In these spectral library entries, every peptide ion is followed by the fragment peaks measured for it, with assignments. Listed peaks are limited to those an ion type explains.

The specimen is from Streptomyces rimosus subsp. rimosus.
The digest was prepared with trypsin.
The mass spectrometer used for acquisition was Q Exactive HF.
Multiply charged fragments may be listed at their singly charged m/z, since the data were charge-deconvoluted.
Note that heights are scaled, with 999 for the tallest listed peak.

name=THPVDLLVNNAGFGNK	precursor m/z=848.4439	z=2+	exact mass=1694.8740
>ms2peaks
120.080(39) immonium F
129.103(93) y1-H2O
169.134(106) PV-CO internal
197.129(60) PV internal
211.120(147) a2
221.105(55) b2-H2O
239.114(999) b2
312.156(170) PVD internal
318.180(53) y3
425.241(175) PVDL internal
465.242(35) y4
522.270(94) y5
538.324(119) PVDLL internal
593.304(113) y6
663.340(33) b6
707.346(125) y7
776.429(34) b7
804.369(51) y8-NH3
821.388(294) y8
920.462(259) y9
1033.549(90) y10
1146.628(72) y11
1261.656(158) y12
1360.709(48) y13
1439.744(76) y14-H2O
1457.776(805) y14
Confidence: very high

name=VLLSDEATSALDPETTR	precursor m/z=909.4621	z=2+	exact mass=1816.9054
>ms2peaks
185.165(153) a2
199.181(33) LL-CO internal
201.123(37) LS internal
213.160(278) b2
227.175(32) LL internal
245.075(20) DE internal
276.165(18) y2
316.112(23) DEA internal
326.244(50) b3
332.108(35) SDE internal
377.215(40) y3
403.144(37) SDEA internal
445.196(29) LSDE internal
586.285(35) y5-NH3
603.311(999) y5
657.348(21) b6
718.339(123) y6
728.382(15) b7
831.424(125) y7
902.462(133) y8
989.494(236) y9
1090.541(295) y10
1161.577(218) y11
1290.629(98) y12
1405.638(97) y13
1474.682(14) y14-H2O
1492.679(212) y14
1605.765(55) y15
Confidence: very high

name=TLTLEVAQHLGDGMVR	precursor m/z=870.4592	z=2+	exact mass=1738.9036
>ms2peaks
175.119(383) y1
187.145(379) a2
215.139(456) b2
243.135(91) LE internal
298.176(278) b3-H2O
316.187(319) b3
344.182(191) TLE internal
411.262(159) b4-H2O
462.250(579) y4
540.306(137) b5-H2O
558.318(135) b5
577.275(115) y5
634.300(401) y6
747.385(389) y7
884.441(657) y8
995.467(95) y9-NH3
1012.500(417) y9
1083.539(999) y10
1182.608(676) y11
1311.651(630) y12
1424.733(310) y13
1525.781(513) y14
Confidence: very high

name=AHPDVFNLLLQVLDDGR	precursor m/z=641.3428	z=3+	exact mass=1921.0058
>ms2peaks
158.093(52) y1-NH3
175.119(107) y1
181.109(31) a2
199.181(47) LL-CO internal
200.140(39) NL-CO internal
209.104(170) b2
213.087(45) PD internal
215.114(31) y2-NH3
227.176(33) LL internal
228.135(33) NL internal
232.141(475) y2
242.150(129) LQ internal
262.119(53) FN internal
312.157(83) PDV internal
341.218(48) NLL internal
347.168(330) y3
421.182(35) b4
459.227(36) PDVF internal
462.195(248) y4
492.258(33) a5
520.252(185) b5
558.254(35) y5-NH3
573.269(96) PDVFN internal
575.279(644) y5
639.328(40) a6
667.318(243) b6
674.348(604) y6
686.350(132) PDVFNL internal
753.368(56) a7
781.363(927) b7
784.396(192) y7-H2O
785.383(274) y7-NH3
802.406(512) y7
866.454(158) a8
877.423(54) b8-NH3
894.448(999) b8
915.490(613) y8
979.539(64) a9
990.507(43) b9-NH3
1007.532(461) b9
1028.575(124) y9
1120.615(78) b10
Confidence: very high

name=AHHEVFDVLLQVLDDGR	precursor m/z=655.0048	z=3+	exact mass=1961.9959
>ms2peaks
158.093(36) y1-NH3
175.120(74) y1
185.165(26) VL-CO internal
199.181(41) LL-CO internal
200.140(36) QV-CO internal
209.105(32) b2
213.160(21) VL internal
227.176(25) LL internal
228.135(36) QV internal
232.141(367) y2
242.151(92) LQ internal
263.104(28) FD internal
267.109(31) HE internal
328.153(32) b3-H2O
346.163(45) b3
347.168(293) y3
366.179(32) HEV internal
462.195(194) y4
475.204(98) b4
546.280(34) a5
574.275(118) b5
575.280(491) y5
674.348(506) y6
721.345(71) b6
784.398(152) y7-H2O
785.379(241) y7-NH3
802.407(428) y7
836.371(715) b7
907.445(163) a8
915.491(285) y8
935.439(999) b8
1020.530(57) a9
1028.577(62) y9
1048.523(501) b9
1161.609(125) b10
Confidence: very high